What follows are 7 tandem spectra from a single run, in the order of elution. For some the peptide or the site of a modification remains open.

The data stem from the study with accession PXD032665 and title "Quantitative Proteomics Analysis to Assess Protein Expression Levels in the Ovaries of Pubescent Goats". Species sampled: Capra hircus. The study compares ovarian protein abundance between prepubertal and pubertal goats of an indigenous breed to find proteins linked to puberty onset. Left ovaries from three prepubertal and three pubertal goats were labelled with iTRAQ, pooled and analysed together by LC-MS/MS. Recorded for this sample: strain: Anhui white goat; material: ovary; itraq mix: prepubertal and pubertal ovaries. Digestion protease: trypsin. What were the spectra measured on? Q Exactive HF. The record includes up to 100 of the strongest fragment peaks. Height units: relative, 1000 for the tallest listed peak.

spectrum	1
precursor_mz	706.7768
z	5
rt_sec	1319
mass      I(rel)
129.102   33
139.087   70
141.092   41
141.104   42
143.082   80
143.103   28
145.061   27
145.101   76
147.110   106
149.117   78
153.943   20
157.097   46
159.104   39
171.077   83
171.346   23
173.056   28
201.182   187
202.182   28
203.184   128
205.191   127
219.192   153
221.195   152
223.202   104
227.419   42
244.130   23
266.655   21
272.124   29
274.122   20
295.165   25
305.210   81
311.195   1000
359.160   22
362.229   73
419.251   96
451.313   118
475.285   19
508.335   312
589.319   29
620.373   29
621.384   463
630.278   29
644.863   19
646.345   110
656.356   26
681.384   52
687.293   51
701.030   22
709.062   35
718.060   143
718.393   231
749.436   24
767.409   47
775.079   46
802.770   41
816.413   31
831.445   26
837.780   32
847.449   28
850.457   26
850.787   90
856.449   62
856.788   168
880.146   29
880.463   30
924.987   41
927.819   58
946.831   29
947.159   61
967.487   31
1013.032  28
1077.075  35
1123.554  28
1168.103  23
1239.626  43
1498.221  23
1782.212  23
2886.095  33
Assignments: 451.31 [y1] | 508.34 [y2] | 621.38 [y3] | 311.20 [y3(2+)] | 749.44 [y5] | 362.23 [b1] | 419.25 [b2] | 589.32 [b4] | 646.35 [b5] | 816.41 [b7] | 681.38 [b9(2+)] | 767.41 [b11(2+)] | 718.06 [b14(3+)] | 856.45 [b19(3+)] | 927.82 [b21(3+)] | 946.83 [b22(3+)] | 847.45 [y6-NH3] | 129.10 [int. GV-CO] | 143.08 [int. GP[Oxidation]-CO] | 145.06 [int. SG] | 157.10 [int. GV] | 171.08 [int. GP[Oxidation]] | 173.06 [int. GD] | 244.13 [int. SGV] | 272.12 [int. P[Oxidation]GT] | 305.21 [cleaved tag] | 718.39 [b14(3+) 13C] | 856.79 [b19(3+) 13C] | 947.16 [b22(3+) 13C]
Top hit: [iTRAQ8plex]-GGP[Oxidation]GGP[Oxidation]GP[Oxidation]K[iTRAQ8plex]GDK[iTRAQ8plex]GEP[Oxidation]GTSGVDGAP[Oxidation]GK[iTRAQ8plex]
Probability correct: 75%

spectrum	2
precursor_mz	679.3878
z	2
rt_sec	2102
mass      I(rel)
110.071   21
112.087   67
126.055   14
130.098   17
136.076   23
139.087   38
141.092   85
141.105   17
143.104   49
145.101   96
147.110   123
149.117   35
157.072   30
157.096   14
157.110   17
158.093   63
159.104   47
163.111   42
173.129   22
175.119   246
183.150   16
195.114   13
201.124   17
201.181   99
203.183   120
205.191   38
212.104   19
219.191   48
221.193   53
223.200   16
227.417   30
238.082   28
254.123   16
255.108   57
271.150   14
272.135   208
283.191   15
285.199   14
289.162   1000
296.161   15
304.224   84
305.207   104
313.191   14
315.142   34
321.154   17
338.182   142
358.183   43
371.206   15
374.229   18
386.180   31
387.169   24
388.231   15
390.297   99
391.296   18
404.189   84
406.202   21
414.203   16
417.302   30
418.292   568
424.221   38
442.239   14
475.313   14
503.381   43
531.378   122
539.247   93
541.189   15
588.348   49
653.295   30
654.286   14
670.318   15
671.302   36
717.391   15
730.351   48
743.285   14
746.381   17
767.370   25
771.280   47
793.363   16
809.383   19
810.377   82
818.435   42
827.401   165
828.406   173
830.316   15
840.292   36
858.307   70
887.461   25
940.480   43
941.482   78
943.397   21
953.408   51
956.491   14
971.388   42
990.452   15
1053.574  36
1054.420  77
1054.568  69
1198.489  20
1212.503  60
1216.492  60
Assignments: 175.12 [y1] | 289.16 [y2] | 404.19 [y3] | 730.35 [y6] | 827.40 [y7] | 414.20 [y7(2+)] | 940.48 [y8] | 418.29 [b1] | 531.38 [b2] | 157.11 [y1-H2O] | 158.09 [y1-NH3] | 271.15 [y2-H2O] | 272.14 [y2-NH3] | 386.18 [y3-H2O] | 809.38 [y7-H2O] | 810.38 [y7-NH3] | 390.30 [a1] | 503.38 [a2] | 195.11 [int. PP] | 296.16 [int. PPT] | 424.22 [int. PPTQ] | 539.25 [int. PPTQN[Deamidated]] | 112.09 [R-NH3 immonium] | 828.41 [y7 13C]
Top hit: [iTRAQ8plex]-LLPPTQN[Deamidated]NR
Probability correct: 99%
Matched intensity: 53%

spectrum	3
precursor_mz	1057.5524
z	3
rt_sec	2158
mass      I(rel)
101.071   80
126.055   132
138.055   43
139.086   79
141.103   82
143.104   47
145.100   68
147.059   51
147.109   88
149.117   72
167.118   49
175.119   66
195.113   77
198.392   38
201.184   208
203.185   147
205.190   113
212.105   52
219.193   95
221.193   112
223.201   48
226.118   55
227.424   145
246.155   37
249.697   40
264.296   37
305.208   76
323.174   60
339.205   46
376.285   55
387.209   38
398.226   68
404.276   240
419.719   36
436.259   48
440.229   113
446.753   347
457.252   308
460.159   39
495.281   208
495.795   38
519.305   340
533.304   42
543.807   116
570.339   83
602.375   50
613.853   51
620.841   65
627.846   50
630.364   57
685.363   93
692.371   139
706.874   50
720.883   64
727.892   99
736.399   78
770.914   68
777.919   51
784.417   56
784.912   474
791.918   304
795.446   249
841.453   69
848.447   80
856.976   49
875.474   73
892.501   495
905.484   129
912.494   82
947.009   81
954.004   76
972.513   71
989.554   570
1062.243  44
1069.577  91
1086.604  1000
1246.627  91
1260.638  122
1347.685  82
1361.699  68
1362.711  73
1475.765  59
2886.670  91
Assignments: 175.12 [y1] | 246.16 [y2] | 457.25 [y4] | 570.34 [y5] | 795.45 [y7] | 398.23 [y7(2+)] | 892.50 [y8] | 446.75 [y8(2+)] | 989.55 [y9] | 495.28 [y9(2+)] | 1086.60 [y10] | 543.81 [y10(2+)] | 1246.63 [y11] | 1347.69 [y12] | 404.28 [b1] | 519.31 [b2] | 620.84 [b5(2+)] | 692.37 [b6(2+)] | 727.89 [b7(2+)] | 791.92 [b8(2+)] | 912.49 [b10(2+)] | 440.23 [y4-NH3] | 875.47 [y8-NH3] | 972.51 [y9-NH3] | 1069.58 [y10-NH3] | 954.00 [b11-H2O(2+)] | 376.29 [a1] | 167.12 [int. PP-CO] | 195.11 [int. PP] | 212.11 [int. PN] | 226.12 [int. PQ] | 339.21 [int. PQI] | 533.30 [int. PPPQI] | 630.36 [int. PPPPQI] | 101.07 [Q immonium]
Top hit: [iTRAQ8plex]-VDC[Carbamidomethyl]K[iTRAQ8plex]EE[Methyl]AQIQTC[Carbamidomethyl]PPPPQIPNAR
Probability correct: 55%
Runners-up: [iTRAQ8plex]-VDC[Carbamidomethyl]K[iTRAQ8plex]E[Methyl]EAQIQTC[Carbamidomethyl]PPPPQIPNAR (confidence 25%)
The site of the modification is ambiguous.

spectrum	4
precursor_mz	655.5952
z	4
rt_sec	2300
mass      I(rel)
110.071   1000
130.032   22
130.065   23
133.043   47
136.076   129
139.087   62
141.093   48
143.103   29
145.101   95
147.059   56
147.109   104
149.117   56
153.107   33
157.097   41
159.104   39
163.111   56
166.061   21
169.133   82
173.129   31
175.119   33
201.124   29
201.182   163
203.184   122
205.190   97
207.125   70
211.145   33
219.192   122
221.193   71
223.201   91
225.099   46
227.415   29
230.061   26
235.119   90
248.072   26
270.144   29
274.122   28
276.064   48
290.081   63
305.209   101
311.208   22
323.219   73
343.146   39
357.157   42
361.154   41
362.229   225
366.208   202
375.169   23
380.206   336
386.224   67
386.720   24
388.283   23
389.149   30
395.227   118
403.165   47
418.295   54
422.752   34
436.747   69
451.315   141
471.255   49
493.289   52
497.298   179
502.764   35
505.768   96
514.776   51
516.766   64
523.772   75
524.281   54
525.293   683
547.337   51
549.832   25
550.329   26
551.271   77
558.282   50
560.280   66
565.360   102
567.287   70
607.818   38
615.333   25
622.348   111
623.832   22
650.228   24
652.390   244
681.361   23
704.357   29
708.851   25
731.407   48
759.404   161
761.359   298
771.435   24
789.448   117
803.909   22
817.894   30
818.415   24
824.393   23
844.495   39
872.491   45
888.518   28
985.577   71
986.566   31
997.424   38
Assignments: 451.32 [y1] | 565.36 [y2] | 652.39 [y3] | 789.45 [y4] | 395.23 [y4(2+)] | 888.52 [y5] | 985.58 [y6] | 493.29 [y6(2+)] | 549.83 [y7(2+)] | 362.23 [b1] | 525.29 [b2] | 622.35 [b3] | 759.40 [b4] | 380.21 [b4(2+)] | 872.49 [b5] | 436.75 [b5(2+)] | 523.77 [b6(2+)] | 567.29 [b7(2+)] | 623.83 [b8(2+)] | 761.36 [b10(2+)] | 817.89 [b11(2+)] | 771.44 [y4-H2O] | 386.22 [y4-H2O(2+)] | 386.72 [y4-NH3(2+)] | 558.28 [b7-H2O(2+)] | 497.30 [a2] | 731.41 [a4] | 844.50 [a5] | 173.13 [int. SI-CO] | 201.12 [int. SI] | 207.13 [int. PH-CO] | 211.15 [int. LP] | 225.10 [int. HS] | 235.12 [int. PH] | 274.12 [int. IC[Carbamidomethyl]] | 276.06 [int. C[Carbamidomethyl]D] | 357.16 [int. LC[Propionamide]S-H2O] | 361.15 [int. SIC[Carbamidomethyl]] | 375.17 [int. LC[Propionamide]S] | 389.15 [int. IC[Carbamidomethyl]D] | 110.07 [H immonium] | 133.04 [C(cam) immonium] | 136.08 [Y immonium] | 305.21 [cleaved tag] | 550.33 [y7(2+) 13C]
Top hit: [iTRAQ8plex]-GYPHLC[Propionamide]SIC[Carbamidomethyl]DLPVHSNK[iTRAQ8plex]
Probability correct: 90%
Matched intensity: 64%
Protein match: Matrin-3 (MATR3, A0A8C2PFC6)

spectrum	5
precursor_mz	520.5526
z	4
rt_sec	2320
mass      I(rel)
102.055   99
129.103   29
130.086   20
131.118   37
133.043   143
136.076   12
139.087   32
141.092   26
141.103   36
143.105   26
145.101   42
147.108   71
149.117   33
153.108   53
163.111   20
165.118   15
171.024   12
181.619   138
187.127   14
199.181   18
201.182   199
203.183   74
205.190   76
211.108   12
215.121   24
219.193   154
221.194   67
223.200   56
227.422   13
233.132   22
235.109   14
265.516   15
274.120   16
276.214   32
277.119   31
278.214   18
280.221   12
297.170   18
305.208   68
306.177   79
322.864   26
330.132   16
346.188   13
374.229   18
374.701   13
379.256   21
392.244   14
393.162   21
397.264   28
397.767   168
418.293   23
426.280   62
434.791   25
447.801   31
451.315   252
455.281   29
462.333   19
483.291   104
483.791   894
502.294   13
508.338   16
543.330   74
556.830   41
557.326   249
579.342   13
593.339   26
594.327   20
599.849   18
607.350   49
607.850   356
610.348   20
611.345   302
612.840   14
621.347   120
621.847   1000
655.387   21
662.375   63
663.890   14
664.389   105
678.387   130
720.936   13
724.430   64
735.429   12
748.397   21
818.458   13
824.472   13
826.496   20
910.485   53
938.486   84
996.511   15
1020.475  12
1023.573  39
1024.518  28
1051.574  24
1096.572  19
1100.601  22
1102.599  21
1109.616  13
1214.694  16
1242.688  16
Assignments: 451.32 [y1] | 611.35 [y2] | 306.18 [y2(2+)] | 724.43 [y3] | 397.77 [b2(2+)] | 483.79 [b3(2+)] | 557.33 [b4(2+)] | 1242.69 [b5] | 621.85 [b5(2+)] | 678.39 [b6(2+)] | 593.34 [y2-H2O] | 612.84 [b5-H2O(2+)] | 1214.69 [a5] | 274.12 [int. LC[Carbamidomethyl]] | 102.06 [E immonium] | 133.04 [C(cam) immonium] | 305.21 [cleaved tag]
Top hit: [iTRAQ8plex]-K[iTRAQ8plex]GD[Carbamidomethyl]FELLC[Carbamidomethyl]K[iTRAQ8plex]
Probability correct: 70%

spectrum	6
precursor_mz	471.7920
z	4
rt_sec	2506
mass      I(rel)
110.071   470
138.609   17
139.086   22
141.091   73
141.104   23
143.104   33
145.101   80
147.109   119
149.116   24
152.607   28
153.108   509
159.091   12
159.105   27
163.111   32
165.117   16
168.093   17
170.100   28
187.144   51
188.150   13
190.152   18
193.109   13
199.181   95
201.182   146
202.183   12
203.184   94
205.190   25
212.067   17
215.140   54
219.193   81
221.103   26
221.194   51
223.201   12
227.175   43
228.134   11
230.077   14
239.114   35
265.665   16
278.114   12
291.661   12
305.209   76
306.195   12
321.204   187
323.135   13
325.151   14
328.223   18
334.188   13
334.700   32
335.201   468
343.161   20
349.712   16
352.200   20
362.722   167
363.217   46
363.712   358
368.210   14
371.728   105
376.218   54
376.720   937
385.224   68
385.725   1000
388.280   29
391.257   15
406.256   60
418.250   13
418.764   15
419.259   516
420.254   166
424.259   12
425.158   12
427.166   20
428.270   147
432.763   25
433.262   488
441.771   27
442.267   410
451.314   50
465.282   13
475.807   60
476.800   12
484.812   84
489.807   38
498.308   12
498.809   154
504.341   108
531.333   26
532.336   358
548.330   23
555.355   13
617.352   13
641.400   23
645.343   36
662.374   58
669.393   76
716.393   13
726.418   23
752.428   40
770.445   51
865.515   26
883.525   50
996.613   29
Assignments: 451.31 [y1] | 548.33 [y2] | 662.37 [y3] | 419.26 [b1] | 532.34 [b2] | 669.39 [b3] | 335.20 [b3(2+)] | 770.45 [b4] | 385.73 [b4(2+)] | 883.53 [b5] | 442.27 [b5(2+)] | 996.61 [b6] | 498.81 [b6(2+)] | 555.36 [b7(2+)] | 645.34 [y3-NH3] | 752.43 [b4-H2O] | 376.72 [b4-H2O(2+)] | 865.52 [b5-H2O] | 433.26 [b5-H2O(2+)] | 489.81 [b6-H2O(2+)] | 391.26 [a1] | 504.34 [a2] | 641.40 [a3] | 187.14 [int. TL-CO] | 199.18 [int. LI-CO] | 212.07 [int. NN[Ammonia-loss]] | 215.14 [int. TL] | 221.10 [int. HT-H2O] | 227.18 [int. LI] | 228.13 [int. IN] | 239.11 [int. HT] | 325.15 [int. INN[Ammonia-loss]] | 328.22 [int. TLI] | 465.28 [int. LHTL] | 110.07 [H immonium] | 305.21 [cleaved tag] | 188.15 [int. TL-CO 13C]
Top hit: [iTRAQ8plex]-NLHTLILINN[Ammonia-loss]K[iTRAQ8plex]
Probability correct: 40%
Runners-up: [iTRAQ8plex]-NLHTLILIN[Ammonia-loss]NK[iTRAQ8plex] (confidence 30%)
The site of the modification is ambiguous.

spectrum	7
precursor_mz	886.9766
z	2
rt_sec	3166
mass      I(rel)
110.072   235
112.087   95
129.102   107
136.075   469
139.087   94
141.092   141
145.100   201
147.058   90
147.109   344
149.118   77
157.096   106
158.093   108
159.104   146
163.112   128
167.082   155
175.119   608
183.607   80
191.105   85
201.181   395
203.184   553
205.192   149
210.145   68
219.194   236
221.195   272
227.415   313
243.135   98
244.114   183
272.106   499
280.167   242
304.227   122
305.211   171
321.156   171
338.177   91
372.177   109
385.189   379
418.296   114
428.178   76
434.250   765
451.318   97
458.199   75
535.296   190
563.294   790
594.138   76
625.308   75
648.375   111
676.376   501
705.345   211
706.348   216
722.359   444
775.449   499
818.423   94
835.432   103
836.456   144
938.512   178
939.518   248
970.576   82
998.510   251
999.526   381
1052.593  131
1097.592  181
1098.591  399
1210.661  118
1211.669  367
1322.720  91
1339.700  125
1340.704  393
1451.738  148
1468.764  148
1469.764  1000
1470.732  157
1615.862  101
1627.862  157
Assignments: 175.12 [y1] | 338.18 [y2] | 625.31 [y4] | 722.36 [y5] | 998.51 [y7] | 1097.59 [y8] | 1210.66 [y9] | 1339.70 [y10] | 434.25 [b1] | 563.29 [b2] | 676.38 [b3] | 775.45 [b4] | 938.51 [b5] | 158.09 [y1-NH3] | 321.16 [y2-NH3] | 705.35 [y5-NH3] | 818.42 [y6-NH3] | 535.30 [a2] | 648.38 [a3] | 385.19 [int. LPC[Propionamide]] | 112.09 [R-NH3 immonium] | 136.08 [Y immonium] | 305.21 [cleaved tag]
Top hit: [iTRAQ8plex]-EELVYLPC[Propionamide]IYR
Probability correct: 75%